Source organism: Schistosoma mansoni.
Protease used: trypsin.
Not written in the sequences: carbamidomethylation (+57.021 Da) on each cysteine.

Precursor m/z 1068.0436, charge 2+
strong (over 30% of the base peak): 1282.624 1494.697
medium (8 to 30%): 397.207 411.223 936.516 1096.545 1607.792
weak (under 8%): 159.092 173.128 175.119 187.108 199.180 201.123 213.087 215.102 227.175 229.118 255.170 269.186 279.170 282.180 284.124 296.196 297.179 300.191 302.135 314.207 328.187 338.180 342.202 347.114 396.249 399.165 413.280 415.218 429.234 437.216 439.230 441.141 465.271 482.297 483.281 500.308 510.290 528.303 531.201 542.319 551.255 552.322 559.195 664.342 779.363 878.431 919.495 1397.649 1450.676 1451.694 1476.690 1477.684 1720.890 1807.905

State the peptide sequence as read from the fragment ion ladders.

Converting the precursor at m/z 1068.0436 (2+) to neutral mass gives 2134.073 Da.

We read the y series from the C-terminus, starting from water plus a proton (19.018):
y1 175.119: +156.101 = R
y2 338.180: +163.061 = Y
y3 439.230: +101.050 = T
y(n) 936.516: +497.286 = an unassigned stretch
y(n) 1096.545: +160.029 = C(+57.02)
y(n) 1282.624: +186.079 = W
y(n) 1397.649: +115.025 = D
y(n) 1494.697: +97.048 = P
y(n) 1607.792: +113.095 = L/I
y(n) 1807.905: +200.113 = a gap consistent with L/I + S, or T + V
From the last y ion up to MH+: 327.17 = an unassigned stretch

b series, N-terminal end first, starting from the mass of a proton (1.007):
b2 229.118: +228.111 = a gap consistent with D + L/I, or E + V, or M + P
b3 328.187: +99.069 = V
b4 415.218: +87.031 = S
b5 528.303: +113.085 = L/I

That gives <gap 228.111>VSLLPDWC<gap 497.286>TYR; these steps do not settle the rest. L is written for L/I.

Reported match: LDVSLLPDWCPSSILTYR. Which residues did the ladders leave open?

Gap 228.111 -> LD (228.111)
Gap 497.286 -> PSSIL (497.285)
The whole peptide comes to 2134.077 Da, against 2134.073 measured.

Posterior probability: 0.99
Assignments: 175.12 y1 +R, 338.18 y2 +Y, 439.23 y3 +T, 936.52 y8, 1096.55 y9 +C, 1282.62 y10 +W, 1397.65 y11 +D, 1494.70 y12 +P, 1607.79 y13 +L, 1807.91 y15 +SL, 229.12 b2 +LD, 328.19 b3 +V, 415.22 b4 +S, 528.30 b5 +L, 919.50 y8-NH3, 1476.69 y12-H2O, 1477.68 y12-NH3, 397.21 b4-H2O, 510.29 b5-H2O, 201.12 a2, 300.19 a3, 500.31 a5, 187.11 int VS, 199.18 int LL-CO, 213.09 int PD, 215.10 int DV, 227.18 int LL, 284.12 int DVS-H2O, 296.20 int SLL-H2O, 302.14 int DVS, 314.21 int SLL, 347.11 int WC, 399.17 int PDW, 531.20 int WCPS, 559.20 int PDWC, 159.09 immonium W